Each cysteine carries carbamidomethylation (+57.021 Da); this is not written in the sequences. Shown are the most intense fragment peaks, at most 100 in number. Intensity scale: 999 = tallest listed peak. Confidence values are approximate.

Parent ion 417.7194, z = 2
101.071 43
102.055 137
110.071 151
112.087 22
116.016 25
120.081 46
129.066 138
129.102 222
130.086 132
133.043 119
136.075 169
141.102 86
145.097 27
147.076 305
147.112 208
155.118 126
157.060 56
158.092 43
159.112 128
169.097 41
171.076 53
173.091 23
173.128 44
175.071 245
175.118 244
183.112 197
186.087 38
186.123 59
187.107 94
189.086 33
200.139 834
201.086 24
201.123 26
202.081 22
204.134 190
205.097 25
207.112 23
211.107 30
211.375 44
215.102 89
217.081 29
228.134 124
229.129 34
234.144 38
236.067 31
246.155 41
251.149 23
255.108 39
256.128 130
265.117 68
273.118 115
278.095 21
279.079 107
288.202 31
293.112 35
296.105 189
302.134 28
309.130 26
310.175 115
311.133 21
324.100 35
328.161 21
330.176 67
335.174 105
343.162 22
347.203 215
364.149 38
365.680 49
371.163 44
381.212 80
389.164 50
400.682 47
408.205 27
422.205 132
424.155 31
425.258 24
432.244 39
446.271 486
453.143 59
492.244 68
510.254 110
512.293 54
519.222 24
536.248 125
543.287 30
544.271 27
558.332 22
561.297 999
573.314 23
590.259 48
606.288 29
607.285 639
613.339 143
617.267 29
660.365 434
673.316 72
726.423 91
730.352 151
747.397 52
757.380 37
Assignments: y1 (175.118) | y2 (246.155) | y3 (347.203) | y4 (446.271) | y5 (561.297) | y6 (660.365) | y7 (747.397) | b2 (175.071) | b4 (389.164) | y1-NH3 (158.092) | y2-NH3 (229.129) | y3-NH3 (330.176) | y5-H2O (543.287) | y5-NH3 (544.271) | b2-H2O (157.060) | b3-H2O (256.128) | a2 (147.076) | int. SVD (302.134) | R-NH3 immonium (112.087)
First choice: SSVDVTAR (high, 99%)
Modified residues: none
Precursor error: -0.1 ppm
Matched intensity: 33%
Bonds covered: 7 of 7
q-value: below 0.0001
Protein match: Myoferlin-like isoform X1 (LOC116291256, A0A6P8HCV5)

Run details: Derived from Actinia fragacea. Experimental condition: material: nematocysts; extract: SDT buffer protein extract, trypsin digest. The enzyme used for digestion was trypsin. Note that the instrument was Q Exactive HF.